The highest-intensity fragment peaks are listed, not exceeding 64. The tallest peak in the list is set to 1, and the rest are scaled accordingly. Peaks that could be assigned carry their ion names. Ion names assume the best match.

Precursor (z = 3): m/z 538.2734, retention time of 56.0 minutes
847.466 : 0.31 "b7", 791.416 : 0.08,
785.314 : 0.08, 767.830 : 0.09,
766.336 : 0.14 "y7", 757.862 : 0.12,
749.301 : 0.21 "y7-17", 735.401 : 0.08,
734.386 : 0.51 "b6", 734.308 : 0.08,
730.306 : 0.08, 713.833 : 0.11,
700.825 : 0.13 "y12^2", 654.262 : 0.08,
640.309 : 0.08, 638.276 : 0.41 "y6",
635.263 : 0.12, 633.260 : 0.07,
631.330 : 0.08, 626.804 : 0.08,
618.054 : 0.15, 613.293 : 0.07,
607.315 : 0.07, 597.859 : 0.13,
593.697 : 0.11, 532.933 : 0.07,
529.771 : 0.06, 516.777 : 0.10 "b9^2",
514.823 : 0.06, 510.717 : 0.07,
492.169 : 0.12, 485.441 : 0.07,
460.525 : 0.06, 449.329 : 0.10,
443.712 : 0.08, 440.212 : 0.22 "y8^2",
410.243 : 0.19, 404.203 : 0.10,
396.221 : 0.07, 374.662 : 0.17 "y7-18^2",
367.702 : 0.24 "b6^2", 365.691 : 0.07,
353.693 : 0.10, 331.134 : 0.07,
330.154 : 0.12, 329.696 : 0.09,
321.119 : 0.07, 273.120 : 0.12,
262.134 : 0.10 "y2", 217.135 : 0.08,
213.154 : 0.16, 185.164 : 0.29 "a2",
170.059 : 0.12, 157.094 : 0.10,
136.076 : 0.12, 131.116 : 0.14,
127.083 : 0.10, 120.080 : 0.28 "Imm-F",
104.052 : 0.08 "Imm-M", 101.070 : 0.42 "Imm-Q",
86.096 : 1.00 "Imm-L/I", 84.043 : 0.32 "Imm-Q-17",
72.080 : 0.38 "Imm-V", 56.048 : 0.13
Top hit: VIKDFMIQGGDFDK - 90%
Chemical formula: C73H113N17O22S
Calculated mass: 1611.7967 Da
Precursor mass error: +1.0 ppm
Intensity explained: 55%
Backbone bonds with an ion: 6 of 13
Measured neutral mass: 1611.798 Da

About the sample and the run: Sampled organism(s): Morus alba. Conditions of this sample: material: suspension culture cells; extract: total protein, phenol extraction, tryptic digest. For digestion, trypsin was used. Acquisition: CID on 6550 iFunnel Q-TOF LC/MS.